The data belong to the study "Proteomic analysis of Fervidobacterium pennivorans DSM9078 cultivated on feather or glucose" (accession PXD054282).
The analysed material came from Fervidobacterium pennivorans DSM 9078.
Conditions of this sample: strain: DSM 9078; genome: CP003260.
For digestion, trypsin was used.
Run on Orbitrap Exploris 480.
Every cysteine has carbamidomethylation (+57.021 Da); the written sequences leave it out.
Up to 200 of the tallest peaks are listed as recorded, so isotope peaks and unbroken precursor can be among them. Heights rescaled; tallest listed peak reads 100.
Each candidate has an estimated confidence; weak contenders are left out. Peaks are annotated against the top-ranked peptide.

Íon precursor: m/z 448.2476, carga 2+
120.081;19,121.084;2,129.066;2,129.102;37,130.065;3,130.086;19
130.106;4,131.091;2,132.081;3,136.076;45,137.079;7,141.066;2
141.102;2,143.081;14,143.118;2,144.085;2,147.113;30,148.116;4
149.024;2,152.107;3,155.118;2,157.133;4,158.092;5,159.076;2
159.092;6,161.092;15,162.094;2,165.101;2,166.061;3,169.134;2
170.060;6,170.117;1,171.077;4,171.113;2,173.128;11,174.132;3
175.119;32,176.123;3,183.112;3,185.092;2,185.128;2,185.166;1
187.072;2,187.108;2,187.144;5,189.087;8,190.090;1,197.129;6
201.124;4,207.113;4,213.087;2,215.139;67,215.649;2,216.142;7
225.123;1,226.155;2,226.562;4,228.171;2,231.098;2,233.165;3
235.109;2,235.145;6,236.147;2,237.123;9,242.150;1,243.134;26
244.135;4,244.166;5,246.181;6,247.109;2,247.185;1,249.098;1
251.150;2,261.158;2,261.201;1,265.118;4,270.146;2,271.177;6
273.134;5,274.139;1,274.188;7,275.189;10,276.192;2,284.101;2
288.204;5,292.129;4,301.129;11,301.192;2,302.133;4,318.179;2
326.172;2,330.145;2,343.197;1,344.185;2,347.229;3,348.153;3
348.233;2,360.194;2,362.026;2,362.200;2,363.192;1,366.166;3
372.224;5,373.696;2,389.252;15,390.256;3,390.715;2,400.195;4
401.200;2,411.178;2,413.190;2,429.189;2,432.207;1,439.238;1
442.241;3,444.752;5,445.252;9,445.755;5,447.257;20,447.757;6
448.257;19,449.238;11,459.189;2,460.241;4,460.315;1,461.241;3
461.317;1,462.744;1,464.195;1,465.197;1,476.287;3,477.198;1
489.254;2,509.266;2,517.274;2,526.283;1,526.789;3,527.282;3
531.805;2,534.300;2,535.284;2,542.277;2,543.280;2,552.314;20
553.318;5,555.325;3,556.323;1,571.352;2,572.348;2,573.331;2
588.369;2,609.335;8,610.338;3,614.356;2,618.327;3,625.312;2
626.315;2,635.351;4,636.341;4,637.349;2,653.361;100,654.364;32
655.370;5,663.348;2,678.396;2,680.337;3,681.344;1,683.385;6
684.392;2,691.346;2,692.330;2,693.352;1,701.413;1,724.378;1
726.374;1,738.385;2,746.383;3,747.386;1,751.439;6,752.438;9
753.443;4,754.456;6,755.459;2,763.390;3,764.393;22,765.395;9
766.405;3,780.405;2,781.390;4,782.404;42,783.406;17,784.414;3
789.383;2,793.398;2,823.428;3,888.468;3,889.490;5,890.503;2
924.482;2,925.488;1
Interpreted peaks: y5 = 653.36, a2 = 215.14, imm. Y = 136.08, y6 = 782.40, y5 M+1 = 654.36, y1 = 175.12, b2 = 243.13, y6-H2O = 764.39, y4 = 552.31, y6 M+1 = 783.41, y3 = 389.25, internal TY-CO = 237.12, y6-H2O M+1 = 765.40, a2 M+1 = 216.14, imm. Y M+1 = 137.08, y2-NH3 = 271.18, y2 = 288.20, y1-NH3 = 158.09, y4 M+1 = 553.32, y5 M+2 = 655.37, y3-NH3 = 372.22, internal TY = 265.12, y5-NH3 = 636.34, y5-H2O = 635.35, b2 M+1 = 244.14, y1 M+1 = 176.12, internal TYT-H2O = 348.15, y6-H2O M+2 = 766.41, y3 M+1 = 390.26, y6 M+2 = 784.41, internal TYT = 366.17, b3 = 344.19, b3-H2O = 326.17, internal ET-H2O = 213.09, y5-H2O 2+ = 318.18, y4-NH3 = 535.28, internal ET = 231.10, internal TY-H2O = 247.11, y5-NH3 M+1 = 637.35, y4-H2O = 534.30, b2-H2O = 225.12
Likeliest peptide: LETYTLR
Assignment confidence: secure, 99%
Modifications: none
Formula: C40H66N10O13
Calculated monoisotopic mass: 894.4811 Da
Matched intensity: 46%
Bonds covered: 6 of 6
Protein match: Periplasmic protein involved in polysaccharide export (Ferpe_0100, H9U9R9)
Protein positions: 549-555
Species: Fervidobacterium pennivorans
Order not fixed by the main ion series: none
Likely interfering peptide: STVYHYQLTVK (3+), giving y1 = 147.11, b2 = 189.09, y2 = 246.18, y3 = 347.23, y4 = 460.32, y5 = 588.37, y6 = 751.44